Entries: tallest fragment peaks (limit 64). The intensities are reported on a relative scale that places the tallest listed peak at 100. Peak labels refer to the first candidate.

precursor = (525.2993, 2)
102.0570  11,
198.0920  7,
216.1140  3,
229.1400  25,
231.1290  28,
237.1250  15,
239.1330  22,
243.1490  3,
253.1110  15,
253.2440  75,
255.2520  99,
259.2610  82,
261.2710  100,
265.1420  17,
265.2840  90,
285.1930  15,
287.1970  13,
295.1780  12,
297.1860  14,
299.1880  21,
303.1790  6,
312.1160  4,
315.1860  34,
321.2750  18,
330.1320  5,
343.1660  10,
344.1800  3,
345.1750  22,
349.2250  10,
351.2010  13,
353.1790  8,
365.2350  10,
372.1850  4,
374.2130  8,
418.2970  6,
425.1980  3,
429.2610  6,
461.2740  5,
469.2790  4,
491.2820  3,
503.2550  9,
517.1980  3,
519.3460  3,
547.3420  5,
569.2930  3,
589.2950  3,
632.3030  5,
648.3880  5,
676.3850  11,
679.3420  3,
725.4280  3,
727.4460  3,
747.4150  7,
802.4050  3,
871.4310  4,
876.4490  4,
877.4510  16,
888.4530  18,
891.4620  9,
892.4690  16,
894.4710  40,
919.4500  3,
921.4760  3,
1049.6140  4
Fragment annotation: y3 +AGR = 303.1790, y4 +A = 374.2130, y5 +E = 503.2550, y6 +E = 632.3030, b1 +[TMTpro]-L = 418.2970, b2 +E = 547.3420, b3 +E = 676.3850, b4 +A = 747.4150, a2 = 519.3460, a3 = 648.3880
Proposed peptide: [TMTpro]-LEEAAGR
Conf.: more likely than not, 70%
Lower-ranked matches: [TMTpro]-IEEAAGR [less likely, 20%]
Precursor neutral mass: 1048.584 Da

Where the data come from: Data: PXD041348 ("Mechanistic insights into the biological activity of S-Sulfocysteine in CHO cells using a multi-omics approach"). Species: Cricetulus griseus. Sample conditions: run type: fraction series; strain: CHO-K1 GS; material: cells; extract: tryptic peptides, high pH reversed-phase fraction; fraction: fraction 1. The digestion used trypsin. The mass spectrometer was timsTOF Pro.